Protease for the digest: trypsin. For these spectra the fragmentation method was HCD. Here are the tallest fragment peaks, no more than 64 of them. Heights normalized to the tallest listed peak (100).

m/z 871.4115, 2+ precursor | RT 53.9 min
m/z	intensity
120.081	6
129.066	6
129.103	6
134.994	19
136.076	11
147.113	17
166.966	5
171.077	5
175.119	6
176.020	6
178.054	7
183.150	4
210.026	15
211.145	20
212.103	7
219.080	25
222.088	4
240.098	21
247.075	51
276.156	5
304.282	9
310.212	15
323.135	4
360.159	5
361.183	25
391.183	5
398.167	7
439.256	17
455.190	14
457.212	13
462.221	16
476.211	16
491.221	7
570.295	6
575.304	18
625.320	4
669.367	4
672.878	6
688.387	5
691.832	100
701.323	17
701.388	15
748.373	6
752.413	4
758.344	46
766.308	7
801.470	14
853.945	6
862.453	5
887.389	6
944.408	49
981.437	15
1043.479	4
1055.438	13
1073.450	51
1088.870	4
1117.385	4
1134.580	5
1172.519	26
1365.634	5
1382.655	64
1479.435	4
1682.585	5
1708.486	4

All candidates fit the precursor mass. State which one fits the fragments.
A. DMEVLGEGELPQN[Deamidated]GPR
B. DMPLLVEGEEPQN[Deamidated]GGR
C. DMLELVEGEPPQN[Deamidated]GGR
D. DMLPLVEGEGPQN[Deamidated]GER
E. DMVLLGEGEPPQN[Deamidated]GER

Result: D, DMLPLVEGEGPQN[Deamidated]GER.

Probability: 99%
Ion assignments:
y(1)	175.119
y(3)	361.183
y(4)	476.211
y(6)	701.323
y(7)	758.344
y(8)	887.389
y(9)	944.408
y(10)	1073.450
y(11)	1172.519
y(13)	1382.655
y(13)++	691.832
y(14)++	748.373
b(2)	247.075
b(3)	360.159
b(4)	457.212
b(5)	570.295
b(6)	669.367
y(10)-H2O	1055.438
y(13)-NH3	1365.634
a(2)	219.080
internal LP-CO	183.150
internal LP	211.145
internal PLV	310.212
internal GPQN[Deamidated]	398.167
internal PLVE	439.256
internal PLVEGE	625.320